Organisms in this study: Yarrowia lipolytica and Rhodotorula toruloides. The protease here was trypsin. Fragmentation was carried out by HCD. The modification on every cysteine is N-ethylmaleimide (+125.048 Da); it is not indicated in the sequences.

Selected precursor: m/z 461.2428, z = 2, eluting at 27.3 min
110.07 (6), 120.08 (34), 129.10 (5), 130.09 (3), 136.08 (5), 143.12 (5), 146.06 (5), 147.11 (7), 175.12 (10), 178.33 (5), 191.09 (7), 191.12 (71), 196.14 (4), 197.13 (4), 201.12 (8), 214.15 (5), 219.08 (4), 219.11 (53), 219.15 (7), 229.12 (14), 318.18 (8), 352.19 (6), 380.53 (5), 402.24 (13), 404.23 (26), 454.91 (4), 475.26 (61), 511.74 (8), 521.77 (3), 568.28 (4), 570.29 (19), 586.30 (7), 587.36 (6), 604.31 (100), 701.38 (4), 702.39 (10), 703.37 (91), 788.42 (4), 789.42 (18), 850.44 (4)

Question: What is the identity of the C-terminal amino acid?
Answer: Residue: arginine (R).

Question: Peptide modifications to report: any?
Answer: No modifications to list.

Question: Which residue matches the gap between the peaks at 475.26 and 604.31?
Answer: Gap of 129.05 observed, consistent with residue mass 129.04 for glutamate (E).

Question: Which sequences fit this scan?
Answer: AFVEAGTAR, probability 99%

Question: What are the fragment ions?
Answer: imm F 120.08; y1 175.12; a2 191.12; int VE-28 201.12; b2 219.11; int VE 229.12; b3 318.18; y7^2 352.19; y4 404.23; y5 475.26; y6-18 586.30; y6 604.31; y7 703.37; y8 850.44

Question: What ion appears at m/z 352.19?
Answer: Ion: y7^2. m/z: 352.19. Corresponds to the last 7 residues (VEAGTAR), charge 2+.

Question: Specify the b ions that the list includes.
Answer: b2 and b3.

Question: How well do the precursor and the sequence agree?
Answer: m/z (calc) = 461.2431; error = -0.6 ppm.

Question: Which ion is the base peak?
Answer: The m/z 604.31 peak is y6, meaning the last 6 residues (EAGTAR), charge 1+.